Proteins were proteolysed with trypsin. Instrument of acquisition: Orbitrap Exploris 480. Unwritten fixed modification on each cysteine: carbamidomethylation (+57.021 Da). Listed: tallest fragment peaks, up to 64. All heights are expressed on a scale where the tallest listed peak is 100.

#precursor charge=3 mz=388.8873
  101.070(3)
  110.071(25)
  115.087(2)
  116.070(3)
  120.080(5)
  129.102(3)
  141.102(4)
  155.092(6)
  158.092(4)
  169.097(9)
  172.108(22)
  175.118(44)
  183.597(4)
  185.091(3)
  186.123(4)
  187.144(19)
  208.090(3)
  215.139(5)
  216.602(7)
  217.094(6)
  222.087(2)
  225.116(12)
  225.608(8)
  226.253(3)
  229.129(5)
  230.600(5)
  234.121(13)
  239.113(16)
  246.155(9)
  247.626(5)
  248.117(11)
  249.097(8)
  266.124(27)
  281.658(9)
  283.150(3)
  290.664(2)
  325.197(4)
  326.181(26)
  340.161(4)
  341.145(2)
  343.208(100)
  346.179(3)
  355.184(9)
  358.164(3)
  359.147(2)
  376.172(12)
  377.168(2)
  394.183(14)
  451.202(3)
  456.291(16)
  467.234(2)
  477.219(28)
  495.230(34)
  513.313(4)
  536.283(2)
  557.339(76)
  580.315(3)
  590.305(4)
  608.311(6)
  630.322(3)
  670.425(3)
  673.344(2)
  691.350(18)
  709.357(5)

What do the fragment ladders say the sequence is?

The uncharged mass of the precursor at m/z 388.8873 (3+) is 1163.640 Da.

y ions, from the C-terminus, starting at water plus a proton (19.018):
y1 175.118: +156.100 = R
y2 246.155: +71.037 = A
y3 343.208: +97.053 = P
y4 456.291: +113.083 = L/I
y5 557.339: +101.048 = T
y6 670.425: +113.086 = L/I
Gap from the last y ion to MH+: 494.22 = a gap, not read here

Beginning at a proton (1.007), read the b ions from the N-terminus:
b2 266.124: +265.117 = maybe H + Q; order not shown
b3 394.183: +128.059 = Q
b4 495.230: +101.047 = T
b5 608.311: +113.081 = L/I
b6 709.357: +101.046 = T

That gives [265.117]QTLTLPAR; these steps do not settle the rest. I and L are not distinguished.

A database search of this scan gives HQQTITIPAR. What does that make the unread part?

The gap of 265.117 is HQ, calculated 265.117.
Its calculated mass is 1163.641 Da, and the precursor gives 1163.640.

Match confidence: 99%
What each peak is: y1 at 175.118, y2 at 246.155, y3 at 343.208, y3^2+ at 172.108, y4 at 456.291, y5 at 557.339, y6 at 670.425, b2 at 266.124, b3 at 394.183, b4 at 495.230, b4^2+ at 248.117, b5 at 608.311, b6 at 709.357, b6^2+ at 355.184, y1-17 at 158.092, y2-17 at 229.129, y3-18 at 325.197, y3-17 at 326.181, b2-17 at 249.097, b3-18 at 376.172, b4-18 at 477.219, b4-18^2+ at 239.113, b5-18 at 590.305, b6-18 at 691.350, b6-18^2+ at 346.179, a4 at 467.234, a5 at 580.315, internal PA-28 at 141.102, internal PA at 169.097, internal TI-28 at 187.144, internal TI at 215.139, Q immonium at 101.070, H immonium at 110.071